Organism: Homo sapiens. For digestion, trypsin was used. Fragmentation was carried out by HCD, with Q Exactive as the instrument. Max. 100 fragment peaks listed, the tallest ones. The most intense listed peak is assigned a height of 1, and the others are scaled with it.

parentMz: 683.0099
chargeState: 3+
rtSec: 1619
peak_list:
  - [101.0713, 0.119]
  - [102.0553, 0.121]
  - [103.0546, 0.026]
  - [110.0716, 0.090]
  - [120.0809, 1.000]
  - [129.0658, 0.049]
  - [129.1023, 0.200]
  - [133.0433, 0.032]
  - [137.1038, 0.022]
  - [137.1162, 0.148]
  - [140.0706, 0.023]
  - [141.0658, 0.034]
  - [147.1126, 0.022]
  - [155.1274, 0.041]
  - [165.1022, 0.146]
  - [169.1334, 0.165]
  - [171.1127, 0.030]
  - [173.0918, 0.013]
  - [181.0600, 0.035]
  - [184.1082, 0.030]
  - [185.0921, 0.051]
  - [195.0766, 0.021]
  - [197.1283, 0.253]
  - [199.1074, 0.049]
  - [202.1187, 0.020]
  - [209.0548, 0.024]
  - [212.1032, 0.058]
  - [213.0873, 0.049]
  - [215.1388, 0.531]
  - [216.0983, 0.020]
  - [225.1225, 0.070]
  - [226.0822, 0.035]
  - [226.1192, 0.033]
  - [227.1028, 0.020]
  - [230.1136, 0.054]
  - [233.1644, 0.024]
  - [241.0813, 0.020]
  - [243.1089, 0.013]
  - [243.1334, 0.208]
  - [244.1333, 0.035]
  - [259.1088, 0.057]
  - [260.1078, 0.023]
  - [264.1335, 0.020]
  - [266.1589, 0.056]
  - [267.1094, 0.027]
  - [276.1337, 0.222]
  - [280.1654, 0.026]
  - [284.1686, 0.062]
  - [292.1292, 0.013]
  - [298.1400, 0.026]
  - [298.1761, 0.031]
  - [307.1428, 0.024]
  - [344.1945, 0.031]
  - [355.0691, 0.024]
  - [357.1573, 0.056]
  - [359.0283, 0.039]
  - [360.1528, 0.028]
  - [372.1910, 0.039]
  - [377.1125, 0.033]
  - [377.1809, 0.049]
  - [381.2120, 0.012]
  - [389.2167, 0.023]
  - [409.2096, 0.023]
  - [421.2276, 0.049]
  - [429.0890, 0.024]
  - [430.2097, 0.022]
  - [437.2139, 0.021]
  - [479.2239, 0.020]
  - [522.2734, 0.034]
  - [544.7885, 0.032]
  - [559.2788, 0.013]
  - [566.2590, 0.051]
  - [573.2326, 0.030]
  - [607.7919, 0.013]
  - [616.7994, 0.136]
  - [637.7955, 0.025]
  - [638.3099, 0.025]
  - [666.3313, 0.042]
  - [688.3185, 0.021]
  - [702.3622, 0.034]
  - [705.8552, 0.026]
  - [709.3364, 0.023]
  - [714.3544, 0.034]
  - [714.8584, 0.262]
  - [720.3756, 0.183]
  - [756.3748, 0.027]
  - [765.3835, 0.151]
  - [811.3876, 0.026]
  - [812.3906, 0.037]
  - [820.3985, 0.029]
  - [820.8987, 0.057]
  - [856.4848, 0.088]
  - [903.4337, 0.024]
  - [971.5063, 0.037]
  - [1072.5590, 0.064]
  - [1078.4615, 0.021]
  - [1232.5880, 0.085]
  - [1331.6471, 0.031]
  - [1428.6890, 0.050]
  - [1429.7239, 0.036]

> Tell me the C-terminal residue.
K, that is, lysine.

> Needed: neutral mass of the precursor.
Take the m/z, subtract 1.00728, multiply what remains by 3, and you get 2046.008 Da.

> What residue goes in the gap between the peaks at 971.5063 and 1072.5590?
The gap equals 101.0527 and corresponds to threonine (T), which has a residue mass of 101.0477.

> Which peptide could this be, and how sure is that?
ELFQTPVC(cam)TDK(+8)PTTHEK(+8)
Confidence: confident

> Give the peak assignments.
imm Q 101.0713 | a1 102.0553 | imm H 110.0716 | imm F 120.0809 | imm C(cam) 133.0433 | y1-H2O 137.1162 | y1 155.1274 | int(PV-CO) 169.1334 | int(TP-CO) 171.1127 | int(PV) 197.1283 | int(TP) 199.1074 | int(QT-CO) 202.1187 | int(QT-H2O) 212.1032 | a2 215.1388 | b2-H2O 225.1225 | int(QT) 230.1136 | b2 243.1334 | int(VC(cam)) 260.1078 | y2-H2O 266.1589 | int(HE) 267.1094 | int(FQ) 276.1337 | int(TPV-H2O) 280.1654 | y2 284.1686 | int(TPV) 298.1761 | int(PVC(cam)) 357.1573 | b3-H2O 372.1910 | int(C(cam)TD) 377.1125 | int(FQT) 377.1809 | int(LFQ) 389.2167 | y3 421.2276 | int(PTTH) 437.2139 | y4 522.2734 | int(PTTHE) 566.2590 | int(PVC(cam)TD) 573.2326 | y10-H2O^2 607.7919 | y10^2 616.7994 | y11^2 666.3313 | y6-H2O 702.3622 | y12-H2O^2 705.8552 | int(PVC(cam)TDK(+8)) 709.3364 | y12^2 714.8584 | y6 720.3756 | y13-H2O^2 756.3748 | y13^2 765.3835 | y14-H2O^2 820.3985 | y14-NH3^2 820.8987 | y7 856.4848 | y8 971.5063 | y9 1072.5590 | y10 1232.5880 | y11 1331.6471

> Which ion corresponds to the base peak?
m/z 120.0809 corresponds to imm F, i.e. the immonium ion of phenylalanine.

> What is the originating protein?
Proliferation marker protein Ki-67 (MKI67, P46013), residues 1472 to 1488.

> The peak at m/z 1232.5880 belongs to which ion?
The annotation at m/z 1232.5880 is y10, which stands for the last 10 residues (CTDKPTTHEK), charge 1+.